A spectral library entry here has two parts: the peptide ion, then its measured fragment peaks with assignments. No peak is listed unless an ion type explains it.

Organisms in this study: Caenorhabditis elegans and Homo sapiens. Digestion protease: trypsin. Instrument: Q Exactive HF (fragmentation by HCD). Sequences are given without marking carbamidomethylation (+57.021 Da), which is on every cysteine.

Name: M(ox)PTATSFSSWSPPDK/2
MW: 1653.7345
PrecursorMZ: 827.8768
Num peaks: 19
120.081 24 Imm-F
129.102 17 y1-H2O
130.086 8 y1-NH3
147.113 20 y1
181.097 34 b2-CH4SO
199.108 7 int. PT
245.096 27 b2
310.140 8 int. PPD
359.194 20 y3
438.232 8 y4-H2O
456.246 100 y4
543.280 21 y5
795.871 8 prec-CH4SO(2+)
903.420 9 y8
1050.482 9 y9
1137.536 14 y10
1238.553 12 y11
1309.595 7 y12
1410.644 7 y13
Confidence in the match: almost certain, 99%

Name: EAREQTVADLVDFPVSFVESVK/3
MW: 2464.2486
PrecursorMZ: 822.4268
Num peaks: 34
169.134 19 int. PV-CO
197.129 12 int. PV
201.123 10 int. TV
229.118 9 int. DL
235.107 7 b4-NH3(2+)
284.161 9 int. PVS
328.187 9 int. DLV
333.213 11 y3
349.167 7 b6-H2O(2+)
398.701 11 b7-H2O(2+)
407.706 7 b7(2+)
431.230 9 int. FPVS
462.256 14 y4
496.277 16 y9(2+)
500.739 25 b9(2+)
561.327 10 y5
614.289 7 b5
659.340 7 int. PVSFVE
697.329 13 b6-H2O
708.394 9 y6
715.337 17 b6
795.426 33 y7
814.406 17 b7
885.443 14 b8
894.494 15 y8
982.457 7 b9-H2O
991.547 64 y9
1000.470 100 b9
1113.553 31 b10
1138.616 15 y10
1253.642 29 y11
1327.649 36 b12
1352.711 7 y12
1474.715 8 b13
Confidence in the match: almost certain, 99%

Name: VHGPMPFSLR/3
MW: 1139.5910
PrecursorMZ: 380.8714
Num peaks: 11
86.097 100 Imm-L/I
104.053 22 Imm-M
110.072 49 Imm-H
120.081 40 Imm-F
175.119 54 y1
237.135 40 b2
294.155 16 b3
310.184 16 y5(2+)
375.236 63 y3
522.305 43 y4
619.358 53 y5
Confidence in the match: almost certain, 99%

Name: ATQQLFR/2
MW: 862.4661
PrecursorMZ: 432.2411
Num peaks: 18
74.061 20 Imm-T
84.045 37 Imm-Q-NH3
86.097 100 Imm-L/I
101.071 34 Imm-Q
120.081 25 Imm-F
145.097 34 a2
155.082 13 b2-H2O
158.092 15 y1-NH3
173.092 20 b2
175.119 47 y1
212.104 9 int. TQ-H2O
230.112 8 int. TQ
322.188 22 y2
435.272 19 y3
546.302 8 y4-NH3
563.333 29 y4
674.363 14 y5-NH3
691.390 28 y5
Confidence in the match: almost certain, 99%

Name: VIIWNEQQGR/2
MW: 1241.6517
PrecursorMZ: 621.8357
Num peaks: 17
86.097 100 Imm-L/I
87.056 9 Imm-N
101.072 10 Imm-Q
102.056 18 Imm-E
158.093 8 y1-NH3
159.092 10 Imm-W
175.119 17 y1
185.165 79 a2
186.088 6 int. QG
213.160 64 b2
272.177 8 int. IW-CO
300.170 7 int. IW
488.254 9 y4
617.301 10 y5
731.344 33 y6
917.424 47 y7
1030.511 31 y8
Confidence in the match: almost certain, 99%